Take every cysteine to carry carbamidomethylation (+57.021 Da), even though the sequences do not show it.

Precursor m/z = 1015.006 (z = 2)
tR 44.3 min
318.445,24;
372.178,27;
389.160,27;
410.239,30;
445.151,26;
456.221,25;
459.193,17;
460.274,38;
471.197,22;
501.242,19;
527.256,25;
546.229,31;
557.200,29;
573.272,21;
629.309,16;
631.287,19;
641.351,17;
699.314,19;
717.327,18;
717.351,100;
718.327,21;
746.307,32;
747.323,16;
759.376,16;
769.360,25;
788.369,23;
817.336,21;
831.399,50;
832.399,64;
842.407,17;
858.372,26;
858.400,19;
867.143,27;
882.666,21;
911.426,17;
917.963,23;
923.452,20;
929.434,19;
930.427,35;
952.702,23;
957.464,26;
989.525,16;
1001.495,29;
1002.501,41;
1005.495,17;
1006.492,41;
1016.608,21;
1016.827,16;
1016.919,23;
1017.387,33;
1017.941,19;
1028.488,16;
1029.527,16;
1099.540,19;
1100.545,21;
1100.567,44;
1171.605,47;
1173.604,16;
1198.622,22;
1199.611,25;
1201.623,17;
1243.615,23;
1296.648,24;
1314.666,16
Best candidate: LAGCVAGSAAAVAVNPCDVVK
Probability correct: 90%
Molecular formula: C85H145N25O28S2
Theoretical neutral mass: 2028.0132 Da
Backbone bonds with an ion: 9 of 20
Cleavage: one end was not made by the enzyme
Stretches of unproven order: L1-V5, A6-G7, S8-A10, P16-C17, D18-K21
Assignments: y4 (460.274); int. VNPC (471.197); b5 (501.242); b7 (629.309); y6 (717.351); b9-H2O (769.360); y7 (831.399); b10 (858.400); b11-H2O (911.426); b11 (929.434); y9 (1001.495); parent-NH3^2+ (1006.492); b12 (1028.488); b13 (1099.540); b13 13C (1100.545); y10 (1100.567); y11 (1171.605); b14 (1198.622); y13-NH3 (1296.648)

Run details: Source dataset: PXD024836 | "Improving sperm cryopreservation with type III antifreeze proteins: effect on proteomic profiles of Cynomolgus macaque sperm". Recorded for this sample: organism: Macaca fascicularis; material: sperm. The proteins underwent trypsin digestion. Spectra from timsTOF Pro.